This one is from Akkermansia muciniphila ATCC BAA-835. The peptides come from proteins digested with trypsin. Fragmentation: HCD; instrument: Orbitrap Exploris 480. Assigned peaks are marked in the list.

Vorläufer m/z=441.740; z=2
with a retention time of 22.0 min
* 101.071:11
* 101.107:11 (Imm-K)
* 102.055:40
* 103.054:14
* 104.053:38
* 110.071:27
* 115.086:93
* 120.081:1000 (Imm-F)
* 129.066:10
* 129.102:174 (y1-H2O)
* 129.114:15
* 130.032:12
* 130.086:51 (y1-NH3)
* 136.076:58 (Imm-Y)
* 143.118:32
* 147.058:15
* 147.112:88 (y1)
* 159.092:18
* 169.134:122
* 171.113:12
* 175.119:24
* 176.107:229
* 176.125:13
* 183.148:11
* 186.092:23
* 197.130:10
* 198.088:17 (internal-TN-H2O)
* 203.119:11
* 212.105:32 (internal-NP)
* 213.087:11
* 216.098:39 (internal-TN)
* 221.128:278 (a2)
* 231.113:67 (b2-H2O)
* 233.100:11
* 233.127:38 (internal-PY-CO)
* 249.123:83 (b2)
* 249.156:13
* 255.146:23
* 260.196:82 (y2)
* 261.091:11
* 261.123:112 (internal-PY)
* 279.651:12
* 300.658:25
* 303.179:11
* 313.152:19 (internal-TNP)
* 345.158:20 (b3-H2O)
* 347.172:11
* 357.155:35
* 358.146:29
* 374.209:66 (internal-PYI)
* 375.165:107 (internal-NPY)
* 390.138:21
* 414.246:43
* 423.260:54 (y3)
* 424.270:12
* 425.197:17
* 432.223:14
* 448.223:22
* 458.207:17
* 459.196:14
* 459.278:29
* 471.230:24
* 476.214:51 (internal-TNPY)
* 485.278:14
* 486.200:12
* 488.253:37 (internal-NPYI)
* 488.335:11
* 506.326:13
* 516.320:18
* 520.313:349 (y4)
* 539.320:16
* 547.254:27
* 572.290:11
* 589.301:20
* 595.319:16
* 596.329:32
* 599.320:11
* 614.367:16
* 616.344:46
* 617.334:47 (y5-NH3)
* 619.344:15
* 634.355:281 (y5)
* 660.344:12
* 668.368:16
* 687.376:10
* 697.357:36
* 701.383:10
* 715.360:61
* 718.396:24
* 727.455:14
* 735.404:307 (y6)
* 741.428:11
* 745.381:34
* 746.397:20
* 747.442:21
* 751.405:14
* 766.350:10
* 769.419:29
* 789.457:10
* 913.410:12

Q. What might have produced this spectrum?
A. FTNPYIK (confident, 99%)

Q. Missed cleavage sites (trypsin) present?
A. No.